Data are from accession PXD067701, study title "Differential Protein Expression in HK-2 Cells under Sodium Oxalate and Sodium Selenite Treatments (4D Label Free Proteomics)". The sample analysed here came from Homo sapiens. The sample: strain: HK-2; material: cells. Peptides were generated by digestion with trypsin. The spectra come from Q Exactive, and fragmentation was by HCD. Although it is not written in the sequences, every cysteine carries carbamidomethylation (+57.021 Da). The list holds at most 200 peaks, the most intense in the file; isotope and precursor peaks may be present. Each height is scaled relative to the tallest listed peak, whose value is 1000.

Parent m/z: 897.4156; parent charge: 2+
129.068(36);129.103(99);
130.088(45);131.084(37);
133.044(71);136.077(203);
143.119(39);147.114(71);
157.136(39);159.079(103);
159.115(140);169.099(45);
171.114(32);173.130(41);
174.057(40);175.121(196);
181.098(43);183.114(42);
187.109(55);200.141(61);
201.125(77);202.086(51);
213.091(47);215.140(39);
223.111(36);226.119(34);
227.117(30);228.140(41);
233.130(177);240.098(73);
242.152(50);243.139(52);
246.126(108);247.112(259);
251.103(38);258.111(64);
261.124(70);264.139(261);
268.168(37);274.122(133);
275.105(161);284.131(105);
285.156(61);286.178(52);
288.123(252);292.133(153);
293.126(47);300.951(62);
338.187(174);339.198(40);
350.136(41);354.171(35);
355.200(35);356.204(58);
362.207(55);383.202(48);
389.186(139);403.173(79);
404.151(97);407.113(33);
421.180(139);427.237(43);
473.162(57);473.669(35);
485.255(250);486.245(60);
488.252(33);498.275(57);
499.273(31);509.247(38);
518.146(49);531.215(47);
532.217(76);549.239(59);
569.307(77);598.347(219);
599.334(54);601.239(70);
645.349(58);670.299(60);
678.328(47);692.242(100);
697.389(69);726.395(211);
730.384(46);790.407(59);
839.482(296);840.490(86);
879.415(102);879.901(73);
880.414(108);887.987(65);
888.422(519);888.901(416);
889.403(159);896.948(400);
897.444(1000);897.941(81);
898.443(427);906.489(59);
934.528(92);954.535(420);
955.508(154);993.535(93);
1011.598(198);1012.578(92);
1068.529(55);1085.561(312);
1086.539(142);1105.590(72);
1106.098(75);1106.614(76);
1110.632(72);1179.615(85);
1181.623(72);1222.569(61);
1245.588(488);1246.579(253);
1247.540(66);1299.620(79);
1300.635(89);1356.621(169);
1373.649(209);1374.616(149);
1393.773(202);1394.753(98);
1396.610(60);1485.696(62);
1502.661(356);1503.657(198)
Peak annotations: 175.121 [y1 +R]; 338.187 [y2 +Y]; 485.255 [y3 +F]; 598.347 [y4 +L]; 726.395 [y5 +Q]; 839.482 [y6 +L]; 1085.561 [y8 +MD]; 1245.588 [y9 +C]; 1373.649 [y10 +Q]; 1502.661 [y11 +E]; 292.133 [b2 +QY]; 421.180 [b3 +E]; 549.239 [b4 +Q]; 1068.529 [y8-NH3]; 1356.621 [y10-NH3]; 678.328 [y10-H2O++]; 1485.696 [y11-NH3]; 274.122 [b2-H2O]; 275.105 [b2-NH3]; 403.173 [b3-H2O]; 404.151 [b3-NH3]; 531.215 [b4-H2O]; 532.217 [b4-NH3]; 692.242 [b5-NH3]; 264.139 [a2]; 888.422 [p-H2O++]; 888.901 [p-NH3++]; 407.113 [internal CMD]; 133.044 [imm. C(cam)]; 136.077 [imm. Y]; 840.490 [y6 isotope]; 889.403 [p-NH3++ isotope]; 1503.657 [y11 isotope]
Peptide call: QYEQCMDLQLFYR
Probability correct: 99%
Elemental formula: C79H116N20O24S2
Theoretical neutral mass: 1792.7913 Da
Error: +14.1 ppm
Bond coverage: 10 of 12
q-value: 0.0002
Protein's organism: Homo sapiens
Observed mass: 1792.817 Da
Stretches of unproven order: Q1-Y2, M6-D7